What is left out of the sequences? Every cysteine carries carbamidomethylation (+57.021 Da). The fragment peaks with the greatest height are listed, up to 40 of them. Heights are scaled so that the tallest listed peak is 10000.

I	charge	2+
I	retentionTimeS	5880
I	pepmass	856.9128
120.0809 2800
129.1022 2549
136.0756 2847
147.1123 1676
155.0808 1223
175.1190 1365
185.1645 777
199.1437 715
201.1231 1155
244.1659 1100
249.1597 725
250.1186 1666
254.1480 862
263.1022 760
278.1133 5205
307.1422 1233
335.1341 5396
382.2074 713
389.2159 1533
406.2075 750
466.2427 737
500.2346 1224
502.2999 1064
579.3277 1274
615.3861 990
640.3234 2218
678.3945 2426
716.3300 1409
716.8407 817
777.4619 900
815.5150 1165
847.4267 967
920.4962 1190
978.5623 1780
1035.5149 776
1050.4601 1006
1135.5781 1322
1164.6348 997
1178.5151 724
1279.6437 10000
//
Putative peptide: FDGDNGEYSLLLGNAK, 90%
PTMs: none
Theoretical neutral mass: 1711.8053 Da
Mass error: +3.3 ppm
Cleavages seen: 7 of 15
Observed mass: 1711.811 Da
Annotation: 120.0809 -> imm(F); 129.1022 -> y1-H2O+; 136.0756 -> imm(Y); 147.1123 -> y1+; 201.1231 -> y2-NH3+; 263.1022 -> b2+; 389.2159 -> y4+; 502.2999 -> y5+; 615.3861 -> y6+; 978.5623 -> y9+; 1164.6348 -> y11+

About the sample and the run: Proteolysis was carried out with trypsin.